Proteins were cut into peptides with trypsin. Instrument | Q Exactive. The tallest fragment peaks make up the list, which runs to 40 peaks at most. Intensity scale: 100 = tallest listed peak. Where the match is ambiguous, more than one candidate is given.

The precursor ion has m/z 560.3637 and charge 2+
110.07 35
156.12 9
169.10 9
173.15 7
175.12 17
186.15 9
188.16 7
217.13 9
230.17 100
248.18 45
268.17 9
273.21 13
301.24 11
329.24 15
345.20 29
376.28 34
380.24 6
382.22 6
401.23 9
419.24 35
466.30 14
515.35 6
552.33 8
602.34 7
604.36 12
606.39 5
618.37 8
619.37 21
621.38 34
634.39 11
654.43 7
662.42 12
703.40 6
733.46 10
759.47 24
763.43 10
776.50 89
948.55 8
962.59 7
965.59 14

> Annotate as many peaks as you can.
y1 +R	175.12
y6	654.43
b1 +(+229.16)-V	329.24
b2 +H	466.30
b4 +PA	634.39
b5 +V	733.46
a1	301.24
a4	606.39
imm. H	110.07
tag ion	230.17

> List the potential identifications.
  (+229.16)-VHPAVVIR (98%)

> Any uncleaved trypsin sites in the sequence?
Count: 0.

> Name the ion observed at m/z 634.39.
Identity of m/z 634.39: b4 - the first 4 residues (VHPA), charge 1+.

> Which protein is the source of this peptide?
Large ribosomal subunit protein uL14 (RPL23, P62829), residues 76 to 83.